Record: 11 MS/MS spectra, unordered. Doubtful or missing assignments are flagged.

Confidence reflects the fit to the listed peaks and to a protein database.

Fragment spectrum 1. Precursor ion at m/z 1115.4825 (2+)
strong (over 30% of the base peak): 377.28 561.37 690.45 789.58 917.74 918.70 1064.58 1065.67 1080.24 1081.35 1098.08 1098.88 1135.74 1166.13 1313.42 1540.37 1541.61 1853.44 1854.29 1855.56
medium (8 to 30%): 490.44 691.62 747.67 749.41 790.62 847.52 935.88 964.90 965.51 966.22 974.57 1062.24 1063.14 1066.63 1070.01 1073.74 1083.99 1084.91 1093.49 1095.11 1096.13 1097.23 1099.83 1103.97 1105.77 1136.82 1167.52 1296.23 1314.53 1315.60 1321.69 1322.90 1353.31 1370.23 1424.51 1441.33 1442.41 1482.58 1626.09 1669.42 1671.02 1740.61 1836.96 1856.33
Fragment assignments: 377.28 y3+ +SDR, 490.44 y4+ +I, 561.37 y5+ +A, 690.45 y6+ +E, 789.58 y7+ +V, 917.74 y9+ +GA, 1064.58 y10+ +F, 1135.74 y11+ +A, 1321.69 y12+ +W, 965.51 y18++, 749.41 b7+, 1313.42 b11+, 1441.33 b13+ +GA, 1740.61 b16+ +VEA, 1424.51 b13-NH3+, 691.62 y6+ isotope, 790.62 y7+ isotope, 918.70 y9+ isotope, 1065.67 y10+ isotope, 1136.82 y11+ isotope, 1314.53 b11+ isotope, 1442.41 b13+ isotope
Match: (cam)-DQGSC(cam)GSC(cam)WAFGAVEAISDR, 0.75 / anything else, 0.25

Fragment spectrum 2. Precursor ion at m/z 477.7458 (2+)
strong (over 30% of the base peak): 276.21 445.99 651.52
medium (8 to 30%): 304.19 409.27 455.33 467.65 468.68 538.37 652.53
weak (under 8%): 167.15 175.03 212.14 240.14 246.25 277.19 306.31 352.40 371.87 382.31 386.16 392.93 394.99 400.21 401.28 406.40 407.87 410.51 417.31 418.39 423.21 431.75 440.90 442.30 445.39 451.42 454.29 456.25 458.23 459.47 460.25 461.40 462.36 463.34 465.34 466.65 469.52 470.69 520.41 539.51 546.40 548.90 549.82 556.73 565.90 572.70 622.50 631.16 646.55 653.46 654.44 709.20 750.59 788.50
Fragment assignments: 246.25 y2+ +AR, 409.27 y3+ +Y, 538.37 y4+ +E, 651.52 y5+ +L, 750.59 y6+ +V, 304.19 b2+ +(cam)-M(ox)V, 417.31 b3+ +L, 546.40 b4+ +E, 520.41 y4-H2O+, 276.21 a2+, 418.39 b3+ isotope, 539.51 y4+ isotope, 652.53 y5+ isotope
Match: (cam)-M(ox)VLEYAR, 0.90

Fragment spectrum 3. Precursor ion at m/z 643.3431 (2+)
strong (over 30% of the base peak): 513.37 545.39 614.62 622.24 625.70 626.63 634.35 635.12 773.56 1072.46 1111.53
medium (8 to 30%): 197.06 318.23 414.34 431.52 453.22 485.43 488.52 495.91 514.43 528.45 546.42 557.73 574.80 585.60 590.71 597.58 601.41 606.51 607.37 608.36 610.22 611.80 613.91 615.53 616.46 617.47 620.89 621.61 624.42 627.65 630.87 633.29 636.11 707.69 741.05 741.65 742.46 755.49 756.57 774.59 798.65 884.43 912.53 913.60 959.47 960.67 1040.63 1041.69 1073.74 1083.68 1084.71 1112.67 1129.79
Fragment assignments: 488.52 y4+, 545.39 y5+ +G, 773.56 y7+ +EV, 959.47 y8+ +E(cam), 1072.46 y9+ +L, 513.37 b4+, 741.65 b6+ +EV, 798.65 b7+ +G, 912.53 b8+ +N, 1040.63 b9+ +Q, 1111.53 b10+ +A, 755.49 y7-H2O+, 197.06 b2-NH3+, 624.42 b5-H2O+, 485.43 a4+, 634.35 precursor-H2O++, 546.42 y5+ isotope, 742.46 b6+ isotope, 774.59 y7+ isotope, 913.60 b8+ isotope, 960.67 y8+ isotope, 1041.69 b9+ isotope, 1112.67 b10+ isotope
Match: GRLE(cam)EVGNQAR, 0.75 / anything else, 0.25

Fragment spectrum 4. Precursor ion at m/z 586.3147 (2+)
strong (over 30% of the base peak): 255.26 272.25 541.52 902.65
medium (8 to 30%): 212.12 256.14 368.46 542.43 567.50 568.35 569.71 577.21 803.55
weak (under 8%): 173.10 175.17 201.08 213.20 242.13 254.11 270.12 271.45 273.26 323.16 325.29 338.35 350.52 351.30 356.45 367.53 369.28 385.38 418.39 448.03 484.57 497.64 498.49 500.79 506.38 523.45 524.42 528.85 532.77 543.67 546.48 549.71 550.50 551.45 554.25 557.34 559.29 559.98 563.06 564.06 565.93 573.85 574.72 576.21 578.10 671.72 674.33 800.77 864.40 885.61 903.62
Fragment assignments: 175.17 y1+ +R, 418.39 y3+ +QD, 674.33 y5+ +QQ, 803.55 y6+ +E, 902.65 y7+ +V, 270.12 b2+ +(cam)-VL, 498.49 b4+ +VE, 272.25 y2-H2O+, 351.30 b3-H2O+, 864.40 b7-H2O+, 242.13 a2+, 577.21 precursor-H2O++, 903.62 y7+ isotope
Match: (cam)-VLVEQQQDR, 0.70 / anything else, 0.30

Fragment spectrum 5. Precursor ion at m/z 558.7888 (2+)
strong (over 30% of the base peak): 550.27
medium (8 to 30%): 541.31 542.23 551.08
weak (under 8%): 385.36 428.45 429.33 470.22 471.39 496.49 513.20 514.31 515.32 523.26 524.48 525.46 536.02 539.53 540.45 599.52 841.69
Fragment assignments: -
Match: (cam)-QFNKEHTR, 0.40 / QFNKEH(cam)TR, 0.20 / anything else, 0.40
Same sequence; the site is what is uncertain.

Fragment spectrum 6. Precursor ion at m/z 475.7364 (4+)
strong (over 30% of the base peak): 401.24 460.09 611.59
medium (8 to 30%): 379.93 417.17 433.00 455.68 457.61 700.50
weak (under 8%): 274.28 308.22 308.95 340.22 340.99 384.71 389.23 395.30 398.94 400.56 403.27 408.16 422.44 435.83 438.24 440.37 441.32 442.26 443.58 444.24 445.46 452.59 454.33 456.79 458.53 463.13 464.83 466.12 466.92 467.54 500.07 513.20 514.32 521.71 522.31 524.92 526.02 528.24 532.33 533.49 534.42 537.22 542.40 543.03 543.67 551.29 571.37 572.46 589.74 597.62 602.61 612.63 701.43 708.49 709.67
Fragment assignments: 274.28 y2+ +VR, 403.27 y3+ +E, 532.33 y4+ +E, 401.24 y9+++, 571.37 b4+, 700.50 b5+ +E, 611.59 b9++, 701.43 b5+ isotope
Match: (cam)-DRLEEVREHM(ox)EEVR, 0.70 / anything else, 0.30

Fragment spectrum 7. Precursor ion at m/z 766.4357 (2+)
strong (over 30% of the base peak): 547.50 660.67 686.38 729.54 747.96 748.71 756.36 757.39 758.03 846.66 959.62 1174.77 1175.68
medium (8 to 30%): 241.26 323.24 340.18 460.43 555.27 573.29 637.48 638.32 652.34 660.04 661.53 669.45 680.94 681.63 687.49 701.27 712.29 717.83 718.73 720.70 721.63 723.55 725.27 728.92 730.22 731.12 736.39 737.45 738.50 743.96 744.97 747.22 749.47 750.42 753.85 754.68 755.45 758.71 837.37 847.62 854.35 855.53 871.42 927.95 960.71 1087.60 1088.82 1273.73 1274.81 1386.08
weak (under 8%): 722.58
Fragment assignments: 460.43 y5+, 547.50 y6+ +S, 660.67 y7+ +L, 846.66 y9+ +SV, 959.62 y10+ +I, 1087.60 y11+ +Q, 1174.77 y12+ +S, 1273.73 y13+ +V, 637.48 y13++, 680.94 y14++ +S, 573.29 b5+, 686.38 b6+ +I, 241.26 b2-H2O+, 340.18 b3-H2O+, 555.27 b5-H2O+, 669.45 b6-NH3+, 755.45 b7-H2O+, 756.36 b7-NH3+, 854.35 b8-H2O+, 757.39 precursor-H2O++, 661.53 y7+ isotope, 687.49 b6+ isotope, 847.62 y9+ isotope, 855.53 b8-H2O+ isotope, 960.71 y10+ isotope, 1175.68 y12+ isotope, 1274.81 y13+ isotope
Match: (cam)-NSVSQISVLSGGKAK, 0.65 / anything else, 0.35

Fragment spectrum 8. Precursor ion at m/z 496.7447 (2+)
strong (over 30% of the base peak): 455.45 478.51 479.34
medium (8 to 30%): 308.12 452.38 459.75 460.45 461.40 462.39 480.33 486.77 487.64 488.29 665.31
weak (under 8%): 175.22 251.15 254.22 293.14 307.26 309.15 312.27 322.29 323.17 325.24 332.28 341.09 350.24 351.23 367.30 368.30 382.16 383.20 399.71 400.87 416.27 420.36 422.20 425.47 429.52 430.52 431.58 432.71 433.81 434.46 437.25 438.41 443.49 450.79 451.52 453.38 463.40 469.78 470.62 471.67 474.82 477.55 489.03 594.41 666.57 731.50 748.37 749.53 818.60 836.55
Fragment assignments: 175.22 y1+ +R, 422.20 y3+ +C(cam)S, 594.41 y5+ +AT, 665.31 y6+ +A, 382.16 b3-NH3+, 452.38 b4-H2O+, 487.64 precursor-H2O++
Match: (cam)-NRAATC(cam)SR, 0.35 / anything else, 0.65

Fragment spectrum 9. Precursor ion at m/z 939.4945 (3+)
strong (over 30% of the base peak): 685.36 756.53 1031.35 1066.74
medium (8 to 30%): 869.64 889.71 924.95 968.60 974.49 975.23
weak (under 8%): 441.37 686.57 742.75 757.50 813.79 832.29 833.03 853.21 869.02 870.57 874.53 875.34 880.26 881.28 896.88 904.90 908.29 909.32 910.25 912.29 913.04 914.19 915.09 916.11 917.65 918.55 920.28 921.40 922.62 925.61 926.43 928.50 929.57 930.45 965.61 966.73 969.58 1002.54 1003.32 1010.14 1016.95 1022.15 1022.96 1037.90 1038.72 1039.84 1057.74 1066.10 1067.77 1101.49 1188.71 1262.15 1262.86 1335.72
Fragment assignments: 441.37 y3+ +FFK, 685.36 y5+ +PF, 756.53 y6+ +A, 869.64 y7+ +I, 968.60 y8+ +V, 833.03 b16++, 889.71 b17++ +I, 924.95 b18++ +A, 974.49 b19++ +V, 1031.35 b20++ +I, 1066.74 b21++ +A, 1188.71 b23++ +PF, 1262.15 b24++ +F, 1335.72 b25++ +F, 757.50 y6+ isotope, 870.57 y7+ isotope, 969.58 y8+ isotope
Match: (cam)-ESQELAQHAAEIGADGIAVIAPFFFK, 0.15 / ESQELAQH(cam)AAEIGADGIAVIAPFFFK, 0.15 / anything else, 0.70
Same sequence; the site is what is uncertain.

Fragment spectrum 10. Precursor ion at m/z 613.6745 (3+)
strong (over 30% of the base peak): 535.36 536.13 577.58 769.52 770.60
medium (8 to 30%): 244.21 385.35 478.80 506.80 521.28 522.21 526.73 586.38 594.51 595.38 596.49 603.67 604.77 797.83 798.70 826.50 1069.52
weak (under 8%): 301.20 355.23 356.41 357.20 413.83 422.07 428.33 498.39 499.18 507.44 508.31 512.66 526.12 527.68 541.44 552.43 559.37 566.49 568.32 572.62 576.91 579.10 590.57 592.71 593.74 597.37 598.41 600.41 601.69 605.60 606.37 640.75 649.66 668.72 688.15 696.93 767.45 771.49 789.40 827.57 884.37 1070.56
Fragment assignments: 428.33 b3+ +(cam)-ELK, 478.80 b8++, 1069.52 b9+ +L, 535.36 b9++, 696.93 b12++ +PIL, 789.40 b14++ +KG, 244.21 y2-H2O+, 301.20 y3-H2O+, 1070.56 b9+ isotope
Match: (cam)-ELKDNGELLPILKGEN, 0.50 / anything else, 0.50

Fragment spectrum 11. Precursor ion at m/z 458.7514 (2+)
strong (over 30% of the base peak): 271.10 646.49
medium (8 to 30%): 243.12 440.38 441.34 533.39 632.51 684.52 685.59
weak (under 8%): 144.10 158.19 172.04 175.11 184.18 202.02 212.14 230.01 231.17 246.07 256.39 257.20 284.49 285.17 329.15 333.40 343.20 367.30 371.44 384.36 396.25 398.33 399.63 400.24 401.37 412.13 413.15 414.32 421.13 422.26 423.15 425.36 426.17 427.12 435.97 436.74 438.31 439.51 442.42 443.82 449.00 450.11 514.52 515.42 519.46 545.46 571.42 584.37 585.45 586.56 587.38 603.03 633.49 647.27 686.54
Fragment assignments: 333.40 y3+ +SAR, 533.39 y5+ +AE, 646.49 y6+ +L, 271.10 b2+ +(cam)-NV, 384.36 b3+ +L, 243.12 a2+
Match: (cam)-NVLAESAR, 0.70 / anything else, 0.30

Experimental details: Material from Mus musculus was analysed. The study asks how persistent DNA damage in macrophages lacking the ERCC1-XPF repair endonuclease drives extracellular vesicle secretion and systemic metabolic changes. For proteomics, conditioned serum-free media from Ercc1-deficient (Er1F/-) and control (Er1F/+) bone marrow-derived macrophages were separated by SDS-PAGE. Each lane was cut into gel slices and analysed by label-free LC-MS/MS. Enzyme used for proteolysis: trypsin. Analysis was carried out on LTQ Orbitrap. MS2 resolution: low (0.5 m/z tolerance).